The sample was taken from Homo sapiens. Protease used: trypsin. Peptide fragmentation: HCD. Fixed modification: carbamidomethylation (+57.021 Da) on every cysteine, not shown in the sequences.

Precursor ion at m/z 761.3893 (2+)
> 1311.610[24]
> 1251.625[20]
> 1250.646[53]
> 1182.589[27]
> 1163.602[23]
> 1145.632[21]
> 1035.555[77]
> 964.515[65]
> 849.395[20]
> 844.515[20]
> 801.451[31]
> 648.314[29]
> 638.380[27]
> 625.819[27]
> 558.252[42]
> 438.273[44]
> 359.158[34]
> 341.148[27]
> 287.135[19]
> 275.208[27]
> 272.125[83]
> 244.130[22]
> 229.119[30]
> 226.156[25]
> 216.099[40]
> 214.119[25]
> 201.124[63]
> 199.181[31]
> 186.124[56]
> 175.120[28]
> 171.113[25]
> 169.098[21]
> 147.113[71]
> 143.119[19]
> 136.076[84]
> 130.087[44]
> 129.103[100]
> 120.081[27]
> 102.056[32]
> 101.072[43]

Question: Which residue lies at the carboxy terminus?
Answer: Lysine (K).

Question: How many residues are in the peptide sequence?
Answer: It contains 12 residues.

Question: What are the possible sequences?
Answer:
  [Carbamyl]-DISQAYYTVYKK - 99%

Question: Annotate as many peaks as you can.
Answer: 129.103 [y1-H2O]; 136.076 [Imm-Y]; 272.125 [b2]; 1035.555 [y8]; 147.113 [y1]; 964.515 [y7]; 201.124 [internal IS]; 1250.646 [y10]; 130.087 [y1-NH3]; 438.273 [y3]; 101.072 [Imm-Q]; 558.252 [b5]; 216.099 [internal SQ]; 359.158 [b3]; 801.451 [y6]; 341.148 [b3-H2O]; 275.208 [y2]; 638.380 [y5]; 625.819 [y10++]; 1163.602 [y9]; 244.130 [a2]; 287.135 [internal SQA]